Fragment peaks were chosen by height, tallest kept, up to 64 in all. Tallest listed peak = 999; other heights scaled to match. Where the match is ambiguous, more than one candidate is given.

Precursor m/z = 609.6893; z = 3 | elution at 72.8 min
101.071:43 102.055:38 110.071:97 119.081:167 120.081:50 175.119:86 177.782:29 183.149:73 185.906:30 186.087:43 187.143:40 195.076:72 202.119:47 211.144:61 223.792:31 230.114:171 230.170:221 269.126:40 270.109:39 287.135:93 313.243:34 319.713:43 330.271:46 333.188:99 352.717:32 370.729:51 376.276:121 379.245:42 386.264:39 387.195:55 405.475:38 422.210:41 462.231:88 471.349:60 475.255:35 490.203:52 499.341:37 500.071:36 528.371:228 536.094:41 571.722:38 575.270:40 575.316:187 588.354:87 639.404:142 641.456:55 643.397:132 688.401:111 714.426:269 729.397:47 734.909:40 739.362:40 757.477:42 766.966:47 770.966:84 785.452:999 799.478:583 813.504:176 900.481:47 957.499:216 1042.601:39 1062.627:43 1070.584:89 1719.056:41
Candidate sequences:
- TQGIK(+229.16)IGDPLLEGTR: 0.99
Modifications: a TMT 6/10/11-plex tag on K5
Chemical formula: C77[13C]4H140N21[15N]O25
Monoisotopic mass: 1826.0465 Da
Precursor error: -0.2 ppm
Intensity explained: 70%
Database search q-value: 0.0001
From protein: Aldehyde dehydrogenase domain-containing protein (ALDH9A1, A0ABI7W1L9)
Protein positions: 291-305
Organism: Felis catus
Order taken from the database: T1-Q2, G13-T14
Identified fragments: {"785.452": "y7", "799.478": "y13^2", "714.426": "y11^2", "528.371": "internal GIK(+229.16)", "230.170": "intact tag", "957.499": "y9", "575.316": "y5", "230.114": "b2", "643.397": "internal K(+229.16)IGD", "688.401": "y6", "333.188": "y3", "287.135": "b3", "1070.584": "y10", "462.231": "y4", "175.119": "y1", "770.966": "y12^2", "183.149": "internal PL-CO", "211.144": "internal PL", "471.349": "internal IK(+229.16)", "641.456": "internal GIK(+229.16)I", "370.729": "b5-NH3^2", "900.481": "y8", "202.119": "a2", "101.071": "immonium Q", "186.087": "internal QG", "379.245": "b5^2", "757.477": "b5", "269.126": "b3-H2O", "270.109": "b3-NH3", "1042.601": "b8", "102.055": "immonium E"}

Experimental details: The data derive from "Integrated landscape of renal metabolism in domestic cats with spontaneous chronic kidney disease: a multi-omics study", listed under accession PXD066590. Taxon: Felis catus. Digestion: trypsin. Which instrument? Orbitrap Fusion Lumos.